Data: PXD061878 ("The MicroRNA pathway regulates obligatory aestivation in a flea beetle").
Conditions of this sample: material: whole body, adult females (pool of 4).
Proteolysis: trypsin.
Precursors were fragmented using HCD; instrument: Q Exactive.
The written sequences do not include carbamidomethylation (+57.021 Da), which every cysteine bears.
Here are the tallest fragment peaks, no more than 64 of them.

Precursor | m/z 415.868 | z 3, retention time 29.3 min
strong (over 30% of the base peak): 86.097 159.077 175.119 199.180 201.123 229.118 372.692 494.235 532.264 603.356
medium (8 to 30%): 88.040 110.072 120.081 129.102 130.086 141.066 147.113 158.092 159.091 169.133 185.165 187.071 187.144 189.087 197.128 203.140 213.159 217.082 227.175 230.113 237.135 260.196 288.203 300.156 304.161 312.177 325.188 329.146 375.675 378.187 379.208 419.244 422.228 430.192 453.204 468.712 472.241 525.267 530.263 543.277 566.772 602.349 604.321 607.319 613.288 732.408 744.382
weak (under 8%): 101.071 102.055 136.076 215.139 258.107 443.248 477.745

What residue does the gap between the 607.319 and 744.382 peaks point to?
The difference is 137.063, which corresponds to histidine (H), residue mass 137.059.

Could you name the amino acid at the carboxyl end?
R, arginine.

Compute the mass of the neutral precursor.
Take the m/z, subtract 1.00728, multiply what remains by 3, and you get 1244.582 Da.

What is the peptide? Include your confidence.
DASEVHLN[Deamidated]GFR 99%

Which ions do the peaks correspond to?
86.097 immonium L/I, 159.077 a2, 201.123 EV-CO internal, 175.119 y1, 372.692 y6++, 229.118 EV internal, 494.235 y4, 530.263 y9++, 187.071 b2, 607.319 y5, 379.208 y3, 110.072 immonium H, 120.081 immonium F, 217.082 SE internal, 422.228 y7++, 304.161 y5++, 744.382 y6, 189.087 SE-CO internal, 88.040 a1, 158.092 y1-NH3, 237.135 VH internal, 102.055 immonium E, 477.745 y8-H2O++

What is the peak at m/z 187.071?
m/z 187.071 is identified as b2, representing the first 2 residues (DA), charge 1+.

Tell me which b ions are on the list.
b2.

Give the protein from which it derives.
Serine carboxypeptidase (PSYICH_LOCUS3884, A0A9P0CPU7), residues 52 to 62.